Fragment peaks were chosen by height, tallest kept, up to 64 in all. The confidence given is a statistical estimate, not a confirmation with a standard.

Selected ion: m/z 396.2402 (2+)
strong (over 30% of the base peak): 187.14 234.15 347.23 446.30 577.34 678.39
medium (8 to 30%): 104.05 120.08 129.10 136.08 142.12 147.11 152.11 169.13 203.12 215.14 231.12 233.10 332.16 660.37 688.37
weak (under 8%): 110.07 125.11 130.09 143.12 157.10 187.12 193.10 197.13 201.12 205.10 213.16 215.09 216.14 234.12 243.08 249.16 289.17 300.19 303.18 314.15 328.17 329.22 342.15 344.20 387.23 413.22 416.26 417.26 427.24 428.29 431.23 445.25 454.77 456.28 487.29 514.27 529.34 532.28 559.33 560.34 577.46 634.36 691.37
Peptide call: LTMVLSK
Est. probability: 0.99
Other possibilities: none
Chemical formula: C35H66N8O10S
Theoretical neutral mass: 790.4623 Da
Matched intensity: 84%
Bond coverage: 6 of 6
Species: Methanococcus maripaludis
Residues the ladder does not order: none
Assigned peaks: y1 = 147.11, y2 = 234.15, y3 = 347.23, y4 = 446.30, y5 = 577.34, y5++ = 289.17, y6 = 678.39, b2 = 215.14, b4 = 445.25, y1-H2O = 129.10, y1-NH3 = 130.09, y2-H2O = 216.14, y3-H2O = 329.22, y4-H2O = 428.29, y5-H2O = 559.33, y6-H2O = 660.37, b2-H2O = 197.13, b3-H2O = 328.17, b4-H2O = 427.24, a2 = 187.14, a4 = 417.26, parent-H2O++ = 387.23, int LS = 201.12, int MV-CO = 203.12, int TM-CO = 205.10, int VL = 213.16, int TM-H2O = 215.09, int MV = 231.12, int TM = 233.10, int VLS = 300.19, int TMV-H2O = 314.15, int TMV = 332.16, int MVL = 344.20, int MVLS = 431.23, imm(M) = 104.05

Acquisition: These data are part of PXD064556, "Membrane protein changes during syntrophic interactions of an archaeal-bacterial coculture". The study's record names Nitratidesulfovibrio vulgaris str. Hildenborough and Methanococcus maripaludis S2. The sample: treatment: monoculture; material: whole cells; medium: CCMA medium, anaerobic, 37 °C; time: stationary phase. The protease used was trypsin. For these measurements the instrument was Orbitrap Exploris 480 and fragmentation was done by HCD.